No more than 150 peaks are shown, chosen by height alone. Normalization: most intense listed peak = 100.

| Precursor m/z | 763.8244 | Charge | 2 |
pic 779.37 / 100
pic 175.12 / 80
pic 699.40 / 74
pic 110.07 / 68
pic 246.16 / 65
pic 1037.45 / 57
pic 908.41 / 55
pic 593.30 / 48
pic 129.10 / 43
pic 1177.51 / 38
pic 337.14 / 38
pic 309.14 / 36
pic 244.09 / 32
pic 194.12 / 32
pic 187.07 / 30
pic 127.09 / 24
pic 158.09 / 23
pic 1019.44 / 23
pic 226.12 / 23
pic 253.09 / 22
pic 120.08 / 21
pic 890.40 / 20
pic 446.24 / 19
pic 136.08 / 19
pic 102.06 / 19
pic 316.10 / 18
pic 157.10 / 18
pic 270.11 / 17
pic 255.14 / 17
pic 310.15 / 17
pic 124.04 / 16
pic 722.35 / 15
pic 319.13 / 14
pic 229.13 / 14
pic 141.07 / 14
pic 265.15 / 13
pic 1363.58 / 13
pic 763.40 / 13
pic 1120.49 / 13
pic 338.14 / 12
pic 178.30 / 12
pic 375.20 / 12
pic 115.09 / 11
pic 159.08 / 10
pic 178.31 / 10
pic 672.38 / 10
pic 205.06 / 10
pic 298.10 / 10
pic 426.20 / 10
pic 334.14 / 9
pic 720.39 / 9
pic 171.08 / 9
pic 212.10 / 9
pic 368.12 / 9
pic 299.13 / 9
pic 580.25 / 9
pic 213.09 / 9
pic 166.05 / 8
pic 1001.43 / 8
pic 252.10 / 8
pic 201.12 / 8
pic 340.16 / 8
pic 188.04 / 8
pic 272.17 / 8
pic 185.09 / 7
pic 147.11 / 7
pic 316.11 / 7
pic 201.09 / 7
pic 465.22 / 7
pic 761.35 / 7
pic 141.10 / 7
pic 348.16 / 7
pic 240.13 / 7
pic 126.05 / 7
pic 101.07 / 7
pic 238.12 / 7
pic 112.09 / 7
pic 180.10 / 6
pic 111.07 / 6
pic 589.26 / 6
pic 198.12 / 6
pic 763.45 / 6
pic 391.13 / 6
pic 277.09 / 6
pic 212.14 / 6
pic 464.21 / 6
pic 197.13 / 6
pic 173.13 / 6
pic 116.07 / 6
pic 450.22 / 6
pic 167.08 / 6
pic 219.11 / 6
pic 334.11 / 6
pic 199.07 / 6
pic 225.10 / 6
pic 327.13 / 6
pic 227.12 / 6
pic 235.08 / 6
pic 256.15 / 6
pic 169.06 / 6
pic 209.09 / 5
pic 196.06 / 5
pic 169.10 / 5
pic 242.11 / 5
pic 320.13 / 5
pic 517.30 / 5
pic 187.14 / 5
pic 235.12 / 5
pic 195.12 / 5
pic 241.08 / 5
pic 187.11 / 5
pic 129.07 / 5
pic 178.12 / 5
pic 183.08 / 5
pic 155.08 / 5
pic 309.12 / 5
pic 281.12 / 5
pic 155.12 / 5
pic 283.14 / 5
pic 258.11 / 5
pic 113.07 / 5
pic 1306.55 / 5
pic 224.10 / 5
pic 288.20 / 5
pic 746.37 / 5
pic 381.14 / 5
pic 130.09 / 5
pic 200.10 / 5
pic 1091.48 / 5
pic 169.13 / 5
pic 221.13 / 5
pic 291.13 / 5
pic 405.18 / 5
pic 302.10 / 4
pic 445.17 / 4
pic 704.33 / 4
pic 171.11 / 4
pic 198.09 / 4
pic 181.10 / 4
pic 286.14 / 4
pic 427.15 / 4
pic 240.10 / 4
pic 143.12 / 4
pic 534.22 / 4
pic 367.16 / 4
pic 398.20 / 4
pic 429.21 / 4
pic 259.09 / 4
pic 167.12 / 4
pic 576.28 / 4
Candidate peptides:
#1 VGEGM(ox)EEGEFAEAR - 0.99
Modifications: oxidation on M5
Chemical formula: C62H95N17O26S
Bonds covered: 11 of 13
Measured neutral mass: 1525.634 Da
Peak assignments: 779.37 y7, 175.12 y1, 246.16 y2, 1037.45 y9, 908.41 y8, 593.30 y5, 129.10 a2, 1177.51 y11-CH4SO, 244.09 int(GEG), 158.09 y1-NH3, 1019.44 y9-H2O, 120.08 imm(F), 890.40 y8-H2O, 446.24 y4, 102.06 imm(E), 316.10 int(EGM(ox)-H2O), 157.10 b2, 722.35 y6, 229.13 y2-NH3, 1363.58 y13-CH4SO, 1120.49 y10-CH4SO, 375.20 y3, 298.10 int(EEG-H2O), 426.20 b5-CH4SO, 334.14 int(GEF), 316.11 int(EEG), 761.35 y7-H2O, 348.16 int(EFA), 112.09 imm(R-NH3), 391.13 int(GEGM(ox)), 334.11 int(EGM(ox)), 1306.55 y12-CH4SO, 405.18 int(GEFA), 704.33 y6-H2O, 286.14 b3, 429.21 y4-NH3, 576.28 y5-NH3

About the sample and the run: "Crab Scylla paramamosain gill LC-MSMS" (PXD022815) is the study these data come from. Source species: Scylla paramamosain. Proteolysis: trypsin. Recorded with HCD fragmentation (instrument: Orbitrap Fusion Lumos).